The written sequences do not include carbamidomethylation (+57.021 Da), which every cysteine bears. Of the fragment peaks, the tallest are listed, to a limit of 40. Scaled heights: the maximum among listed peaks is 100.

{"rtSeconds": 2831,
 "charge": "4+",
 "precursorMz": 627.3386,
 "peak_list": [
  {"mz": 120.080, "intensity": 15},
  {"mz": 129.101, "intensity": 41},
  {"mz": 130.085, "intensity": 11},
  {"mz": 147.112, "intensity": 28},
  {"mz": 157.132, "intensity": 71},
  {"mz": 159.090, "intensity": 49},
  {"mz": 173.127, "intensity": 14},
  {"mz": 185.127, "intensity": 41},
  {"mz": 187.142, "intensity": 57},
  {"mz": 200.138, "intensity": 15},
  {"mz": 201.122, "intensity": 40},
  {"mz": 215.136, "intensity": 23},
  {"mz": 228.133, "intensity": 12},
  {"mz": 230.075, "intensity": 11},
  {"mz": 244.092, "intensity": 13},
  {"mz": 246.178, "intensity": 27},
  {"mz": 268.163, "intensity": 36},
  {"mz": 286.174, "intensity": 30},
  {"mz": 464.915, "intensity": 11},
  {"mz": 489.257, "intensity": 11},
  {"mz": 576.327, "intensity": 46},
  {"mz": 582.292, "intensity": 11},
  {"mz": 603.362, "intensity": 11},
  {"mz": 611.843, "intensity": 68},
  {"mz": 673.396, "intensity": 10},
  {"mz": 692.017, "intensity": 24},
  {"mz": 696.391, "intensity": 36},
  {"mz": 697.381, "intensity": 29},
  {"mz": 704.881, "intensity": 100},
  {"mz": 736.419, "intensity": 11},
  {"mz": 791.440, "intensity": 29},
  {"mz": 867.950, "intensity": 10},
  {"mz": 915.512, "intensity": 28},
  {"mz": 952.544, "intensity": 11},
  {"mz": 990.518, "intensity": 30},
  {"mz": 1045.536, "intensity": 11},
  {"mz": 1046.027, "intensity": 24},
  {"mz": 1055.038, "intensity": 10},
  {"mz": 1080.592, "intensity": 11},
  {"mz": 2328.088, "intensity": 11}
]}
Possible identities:
  ALTLQDLDNIWAAQAGKHEAIVK with an M+1 precursor	probable, 90%
Modifications: none; Elemental formula: C112H181N31O34; Calculated monoisotopic mass: 2504.3387 Da; Explained intensity: 68%; Cleavages seen: 9 of 22; Precursor neutral mass: 2505.325 Da (M+1 peak); Residues the ladder does not order: A1-L2, L4-I10, A13-Q14, A15-K17, H18-I21
Marked peaks:
147.112,y1
246.178,y2
696.391,y6
952.544,y9
576.327,y11++
611.843,y12++
704.881,y13++
185.127,b2
286.174,b3
129.101,y1-H2O
130.085,y1-NH3
1045.536,y19-NH3++
268.163,b3-H2O
157.132,a2
187.142,int LT-CO
200.138,int NI-CO
215.136,int LT
228.133,int NI
230.075,int DN
244.092,int QD
159.090,immonium W

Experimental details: Sample species: Homo sapiens. The proteins were cleaved with trypsin. Fragmentation technique: HCD.